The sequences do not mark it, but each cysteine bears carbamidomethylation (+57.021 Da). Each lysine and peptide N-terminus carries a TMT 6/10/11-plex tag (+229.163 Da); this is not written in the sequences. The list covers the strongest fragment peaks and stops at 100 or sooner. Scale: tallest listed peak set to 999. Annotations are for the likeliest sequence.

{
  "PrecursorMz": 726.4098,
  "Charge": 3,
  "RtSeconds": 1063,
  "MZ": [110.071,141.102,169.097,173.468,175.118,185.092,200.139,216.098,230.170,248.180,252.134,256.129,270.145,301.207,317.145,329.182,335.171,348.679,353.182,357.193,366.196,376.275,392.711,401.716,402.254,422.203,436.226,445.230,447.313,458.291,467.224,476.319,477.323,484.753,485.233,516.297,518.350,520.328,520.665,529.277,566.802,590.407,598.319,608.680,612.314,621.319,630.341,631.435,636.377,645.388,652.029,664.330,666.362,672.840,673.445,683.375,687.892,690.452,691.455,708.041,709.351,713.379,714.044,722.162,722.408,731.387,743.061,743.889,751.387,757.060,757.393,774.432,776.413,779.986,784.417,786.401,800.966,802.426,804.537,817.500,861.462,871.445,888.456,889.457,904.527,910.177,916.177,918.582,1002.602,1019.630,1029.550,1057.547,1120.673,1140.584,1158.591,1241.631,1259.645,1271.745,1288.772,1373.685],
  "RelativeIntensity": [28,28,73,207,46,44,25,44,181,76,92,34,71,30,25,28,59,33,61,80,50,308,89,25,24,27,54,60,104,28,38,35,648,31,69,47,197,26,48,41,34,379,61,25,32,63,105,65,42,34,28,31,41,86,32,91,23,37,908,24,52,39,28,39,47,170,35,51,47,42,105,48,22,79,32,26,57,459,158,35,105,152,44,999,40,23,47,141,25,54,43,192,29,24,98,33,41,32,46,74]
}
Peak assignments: 141.102 -> PA-CO internal, 169.097 -> PA internal, 185.092 -> SP internal, 216.098 -> TN internal, 230.170 -> tag ion, 252.134 -> PAT-H2O internal, 256.129 -> ASP internal, 270.145 -> PAT internal, 301.207 -> b1, 317.145 -> TTN internal, 329.182 -> TNI internal, 376.275 -> y1, 402.254 -> b2, 477.323 -> y2, 485.233 -> PATTN internal, 516.297 -> b3, 590.407 -> y3, 598.319 -> PATTNI internal, 630.341 -> b4, 636.377 -> y10-NH3++, 673.445 -> y4-H2O, 691.455 -> y4, 713.379 -> b5-H2O, 731.387 -> b5, 774.432 -> a6, 784.417 -> b6-H2O, 802.426 -> b6, 804.537 -> y5, 861.462 -> a7, 871.445 -> b7-H2O, 889.457 -> b7, 918.582 -> y6, 1002.602 -> y7-NH3, 1019.630 -> y7, 1029.550 -> a9, 1057.547 -> b9, 1120.673 -> y8, 1140.584 -> b10-H2O, 1158.591 -> b10, 1241.631 -> b11-H2O, 1259.645 -> b11, 1271.745 -> y10-NH3, 1288.772 -> y10, 1373.685 -> b12
Putative peptide: ATNNTASPATTNITITK
Confidence: 0.99
Calculated mass: 2176.2105 Da
Bonds covered: 15 of 16
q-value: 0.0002
From protein: Insecticidal crystal toxin domain-containing protein (CTHT_0001460, G0RZ25)
Organism: Chaetomium thermophilum

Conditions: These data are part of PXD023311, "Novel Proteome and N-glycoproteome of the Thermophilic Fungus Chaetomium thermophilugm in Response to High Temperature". Sample species: Thermochaetoides thermophila. Enzymatic digestion was performed using trypsin. Instrument: Q Exactive Plus, HCD.